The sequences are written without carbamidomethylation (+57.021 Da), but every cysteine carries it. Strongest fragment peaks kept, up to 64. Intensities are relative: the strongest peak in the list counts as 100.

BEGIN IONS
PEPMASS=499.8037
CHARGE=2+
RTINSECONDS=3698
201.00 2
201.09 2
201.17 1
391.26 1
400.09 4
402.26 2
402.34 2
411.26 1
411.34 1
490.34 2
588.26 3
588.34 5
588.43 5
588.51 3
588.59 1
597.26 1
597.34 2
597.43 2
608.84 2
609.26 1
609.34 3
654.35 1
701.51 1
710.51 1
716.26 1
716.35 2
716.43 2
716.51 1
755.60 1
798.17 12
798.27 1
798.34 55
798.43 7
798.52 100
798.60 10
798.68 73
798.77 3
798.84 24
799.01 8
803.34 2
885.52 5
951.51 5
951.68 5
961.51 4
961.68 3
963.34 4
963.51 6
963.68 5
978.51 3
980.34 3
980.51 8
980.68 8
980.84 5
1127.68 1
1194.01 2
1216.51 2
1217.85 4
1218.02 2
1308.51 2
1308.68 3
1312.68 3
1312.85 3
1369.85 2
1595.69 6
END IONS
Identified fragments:
y3+ 402.26
y5+ 588.43
y7+ 798.52
y7++ 400.09
y8+ 885.52
b2+ 201.09
b4+ 411.26
b6+ 597.43
b7+ 710.51
Peptide: ISPISVINR (confidence 99%)
Modifications: none
Chemical formula: C44H79N13O13
Precursor mass error: +0.8 ppm
Matched intensity: 28%
Cleavages seen: 5 of 8
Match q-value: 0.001
Source protein: Replicative DNA helicase (dnaB, A0AAE2JTM7)
Residues: 62-70
Neutral mass: 997.593 Da
Peptide ends: one end was not made by the enzyme
Order not shown by the fragments: P3-I4, S5-V6, N8-R9

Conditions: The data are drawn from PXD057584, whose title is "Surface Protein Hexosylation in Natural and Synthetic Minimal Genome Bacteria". Species in the dataset: Mycoplasmoides genitalium G37 and Mycoplasma mycoides subsp. capri str. GM12. The sample: strain: JCVI-Syn3A; material: membrane-enriched cell fraction; genotype: synthetic minimal genome; medium: SP4 medium with 3 mg/mL maltose; time: stationary phase; extract: trypsin/Lys-C digest, C18 cleanup. Protease for the digest: trypsin. Acquisition instrument: LTQ Orbitrap Velos Pro. Fragment masses are of low resolution, good to about 0.5 m/z.